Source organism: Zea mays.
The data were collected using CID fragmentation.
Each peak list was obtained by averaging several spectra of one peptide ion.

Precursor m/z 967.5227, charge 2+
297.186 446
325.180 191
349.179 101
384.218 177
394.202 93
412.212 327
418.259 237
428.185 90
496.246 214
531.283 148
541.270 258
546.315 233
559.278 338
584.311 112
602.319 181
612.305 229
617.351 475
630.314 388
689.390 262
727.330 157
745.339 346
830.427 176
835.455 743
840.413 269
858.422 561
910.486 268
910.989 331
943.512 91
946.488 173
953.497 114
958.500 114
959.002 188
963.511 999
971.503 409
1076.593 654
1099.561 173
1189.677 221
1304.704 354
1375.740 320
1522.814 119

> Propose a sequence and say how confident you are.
{"GGPISFADLIQFAAQSALK": 0.99}

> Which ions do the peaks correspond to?
963.51	y9
835.46	y8
1076.59	y10
858.42	b9
617.35	y6
297.19	a4
971.50	b10
630.31	b7
1304.70	y12
745.34	b8
559.28	b6
910.99	y17^2+ 13C
412.21	b5
1375.74	y13
840.41	b9-H2O
910.49	y17^2+
541.27	b6-H2O
418.26	y4
546.32	y5
612.31	b7-H2O
1189.68	y11
325.18	b4
959.00	parent-NH3^2+
602.32	a7
384.22	a5
830.43	a9
1099.56	b11
946.49	y9-NH3
727.33	b8-H2O
531.28	a6
1522.81	y14
953.50	b10-H2O
958.50	parent-H2O^2+
394.20	b5-H2O
943.51	a10